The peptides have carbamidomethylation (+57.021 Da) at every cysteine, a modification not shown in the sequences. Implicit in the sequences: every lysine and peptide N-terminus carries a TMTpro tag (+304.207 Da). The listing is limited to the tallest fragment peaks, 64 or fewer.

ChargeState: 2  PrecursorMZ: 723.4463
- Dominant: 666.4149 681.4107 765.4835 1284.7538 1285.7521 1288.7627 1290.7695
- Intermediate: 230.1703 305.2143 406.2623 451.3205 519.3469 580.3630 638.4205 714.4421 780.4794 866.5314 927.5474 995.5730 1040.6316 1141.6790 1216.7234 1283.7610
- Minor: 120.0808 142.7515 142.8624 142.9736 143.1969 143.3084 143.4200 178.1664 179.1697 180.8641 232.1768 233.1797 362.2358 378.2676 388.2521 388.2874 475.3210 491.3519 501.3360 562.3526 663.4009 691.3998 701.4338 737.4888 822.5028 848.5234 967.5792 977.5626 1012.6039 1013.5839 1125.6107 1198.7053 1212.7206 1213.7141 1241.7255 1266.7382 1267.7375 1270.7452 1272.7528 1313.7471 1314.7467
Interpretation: TLFVTEK
Match confidence: 99%
Modifications: only the fixed ones
Elemental formula: C55[13C]14H114N10[15N]4O18
Intensity explained: 52%
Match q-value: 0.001
Ions assigned: 765.4835: b4+ | 681.4107: y3+ | 666.4149: b3+ | 406.2623: b1+ | 780.4794: y4+ | 927.5474: y5+ | 451.3205: y1+ | 519.3469: b2+ | 1040.6316: y6+ | 995.5730: b6+ | 866.5314: b5+ | 580.3630: y2+ | 714.4421: prec-H2O++ | 305.2143: tag ion | 638.4205: a3+ | 977.5626: b6-H2O+ | 737.4888: a4+ | 501.3360: b2-H2O+ | 491.3519: a2+ | 378.2676: a1+ | 562.3526: y2-H2O+ | 848.5234: b5-H2O+ | 967.5792: a6+ | 663.4009: y3-H2O+ | 120.0808: immonium F

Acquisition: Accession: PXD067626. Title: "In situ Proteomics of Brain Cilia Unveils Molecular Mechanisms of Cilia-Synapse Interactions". Sample species: Mus musculus. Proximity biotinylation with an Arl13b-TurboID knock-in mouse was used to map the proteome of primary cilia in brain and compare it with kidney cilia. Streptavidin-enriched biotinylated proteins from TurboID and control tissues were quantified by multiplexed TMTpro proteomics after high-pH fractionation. Recorded for this sample: extract: streptavidin-enriched biotinylated proteins; fraction: fraction 8. The protease here was trypsin. The fragmentation method was HCD.